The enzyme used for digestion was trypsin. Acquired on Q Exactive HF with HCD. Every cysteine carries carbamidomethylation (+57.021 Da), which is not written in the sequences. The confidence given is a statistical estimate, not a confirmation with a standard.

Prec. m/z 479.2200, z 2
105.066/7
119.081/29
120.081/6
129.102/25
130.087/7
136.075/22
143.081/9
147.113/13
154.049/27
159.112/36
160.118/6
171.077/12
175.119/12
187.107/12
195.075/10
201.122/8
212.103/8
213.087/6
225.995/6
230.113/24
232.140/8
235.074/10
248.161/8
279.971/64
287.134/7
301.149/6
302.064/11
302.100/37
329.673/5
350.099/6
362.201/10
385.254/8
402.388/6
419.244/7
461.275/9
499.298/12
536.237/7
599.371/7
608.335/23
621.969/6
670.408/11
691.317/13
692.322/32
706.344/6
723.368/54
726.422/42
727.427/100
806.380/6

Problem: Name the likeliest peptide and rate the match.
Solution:
#1 SM(ox)DFVNTK	confident, 99%

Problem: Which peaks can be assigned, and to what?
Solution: 147.113 is y1 | 248.161 is y2 | 362.201 is y3 | 461.275 is y4 | 608.335 is y5 | 723.368 is y6 | 235.074 is b2 | 350.099 is b3 | 129.102 is y1-H2O | 130.087 is y1-NH3 | 706.344 is y6-NH3 | 171.077 is b2-CH4SO | 120.081 is immonium F

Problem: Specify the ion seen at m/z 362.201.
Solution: It is y3 at m/z 362.201: the last 3 residues (NTK), charge 1+.